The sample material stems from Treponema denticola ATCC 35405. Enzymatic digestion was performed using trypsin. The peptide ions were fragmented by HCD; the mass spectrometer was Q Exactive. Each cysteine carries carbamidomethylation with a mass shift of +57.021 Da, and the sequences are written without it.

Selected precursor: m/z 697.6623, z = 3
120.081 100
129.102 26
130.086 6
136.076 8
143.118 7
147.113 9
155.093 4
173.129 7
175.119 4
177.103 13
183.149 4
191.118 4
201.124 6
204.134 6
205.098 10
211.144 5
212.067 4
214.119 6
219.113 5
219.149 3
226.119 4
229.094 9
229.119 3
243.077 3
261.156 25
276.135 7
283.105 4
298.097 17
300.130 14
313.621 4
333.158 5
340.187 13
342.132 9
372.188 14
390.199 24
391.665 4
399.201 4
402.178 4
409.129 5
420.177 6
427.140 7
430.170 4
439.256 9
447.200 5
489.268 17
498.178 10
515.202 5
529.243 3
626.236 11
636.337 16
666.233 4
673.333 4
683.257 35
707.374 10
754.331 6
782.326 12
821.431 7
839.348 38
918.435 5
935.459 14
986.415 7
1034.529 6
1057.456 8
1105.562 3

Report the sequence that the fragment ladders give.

Converting the precursor at m/z 697.6623 (3+) to neutral mass gives 2089.965 Da.

y series | from C-terminus | start H2O + H+ (19.018):
y1 147.113: +128.095 = K
y2 204.134: +57.021 = G
y3 261.156: +57.022 = G
y4 390.199: +129.043 = E
y5 489.268: +99.069 = V
y6 636.337: +147.069 = F
y7 707.374: +71.037 = A
y9 935.459: +228.085 = a gap that could be M + P, or N + N
y10 1034.529: +99.070 = V
y11 1105.562: +71.033 = A
Step from the last y ion to MH+: 985.41 = an unassigned stretch

Starting from a proton (1.007), the b series reads from the N-terminus:
b2 298.097: +297.090 = a gap that could be C(+57.02) + H
b3 427.140: +129.043 = E
b4 498.178: +71.038 = A
b5 626.236: +128.058 = Q
b6 683.257: +57.021 = G
b7 782.326: +99.069 = V
b8 839.348: +57.022 = G
b9 986.415: +147.067 = F
b10 1057.456: +71.041 = A

Reading, N- to C-terminus: [297.090 Da]EAQGVGFAV[228.085 Da]AFVEGGK (unresolved stretches are given as masses).

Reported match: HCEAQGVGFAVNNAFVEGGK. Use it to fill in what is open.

- HC[Carbamidomethyl]: calculated 297.090, observed 297.090
- NN: calculated 228.086, observed 228.085
Its calculated mass is 2089.964 Da, and the precursor gives 2089.965.

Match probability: 99%
Peak annotations: 120.081: imm(F) | 129.102: y_1-H2O | 130.086: y_1-NH3 | 147.113: y_1 | 177.103: internal GF-CO | 191.118: internal FA-CO | 201.124: internal VE-CO | 204.134: y_2 | 205.098: internal GF | 214.119: internal VN | 219.113: internal FA | 229.094: internal NN | 229.119: internal VE | 261.156: y_3 | 276.135: internal GFA | 298.097: b_2 | 300.130: internal NNA | 313.621: b_5++ | 333.158: internal NAF | 342.132: b_6++ | 372.188: y_4-H2O | 390.199: y_4 | 391.665: b_7++ | 399.201: internal AVNN | 409.129: b_3-H2O | 420.177: b_8++ | 427.140: b_3 | 447.200: internal NNAF | 489.268: y_5 | 498.178: b_4 | 626.236: b_5 | 636.337: y_6 | 666.233: b_6-NH3 | 683.257: b_6 | 707.374: y_7 | 754.331: a_7 | 782.326: b_7 | 839.348: b_8 | 918.435: y_9-NH3 | 935.459: y_9 | 986.415: b_9 | 1034.529: y_10 | 1057.456: b_10 | 1105.562: y_11